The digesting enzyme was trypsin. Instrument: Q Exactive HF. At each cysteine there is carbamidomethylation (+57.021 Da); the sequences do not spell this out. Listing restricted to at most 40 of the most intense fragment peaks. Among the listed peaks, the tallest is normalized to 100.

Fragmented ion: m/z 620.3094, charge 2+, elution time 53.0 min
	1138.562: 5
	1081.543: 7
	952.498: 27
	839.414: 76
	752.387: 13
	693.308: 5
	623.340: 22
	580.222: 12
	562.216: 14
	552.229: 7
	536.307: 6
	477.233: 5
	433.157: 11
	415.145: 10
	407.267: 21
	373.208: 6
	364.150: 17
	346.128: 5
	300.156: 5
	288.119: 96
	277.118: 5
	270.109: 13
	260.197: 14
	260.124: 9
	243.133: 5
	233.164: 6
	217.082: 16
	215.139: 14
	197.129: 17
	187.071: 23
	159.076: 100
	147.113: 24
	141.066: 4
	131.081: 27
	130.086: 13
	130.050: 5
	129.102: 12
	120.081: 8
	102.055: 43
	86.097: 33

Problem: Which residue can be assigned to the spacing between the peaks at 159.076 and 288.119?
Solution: The observed gap, 129.043, agrees with the residue mass of glutamate (E), 129.043.

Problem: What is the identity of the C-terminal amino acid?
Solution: Lysine, symbol K.

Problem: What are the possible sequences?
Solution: TGEISESEFIK
Confidence: near certain

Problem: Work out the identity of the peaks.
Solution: b2 (159.076) | b3 (288.119) | y7 (839.414) | imm E (102.055) | imm L/I (86.097) | y8 (952.498) | a2 (131.081) | y1 (147.113) | int GE (187.071) | y5 (623.340) | y3 (407.267) | int SEF (364.150) | int SE (217.082) | int EI-CO (215.139) | y2 (260.197) | b3-H2O (270.109) | y6 (752.387) | y1-NH3 (130.086) | y1-H2O (129.102) | int SESE (433.157) | a3 (260.124) | imm F (120.081) | y9 (1081.543) | y4 (536.307) | int GEI (300.156) | y10 (1138.562) | int EI (243.133) | int SEFI (477.233) | int EF (277.118) | b2-H2O (141.066)

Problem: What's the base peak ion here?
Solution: At m/z 159.076: b2, corresponding to the first 2 residues (TG), charge 1+.

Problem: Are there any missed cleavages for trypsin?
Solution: None present.

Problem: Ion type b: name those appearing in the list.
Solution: b2 and b3.

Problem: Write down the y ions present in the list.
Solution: y1, y2, y3, y4, y5, y6, y7, y8, y9 and y10.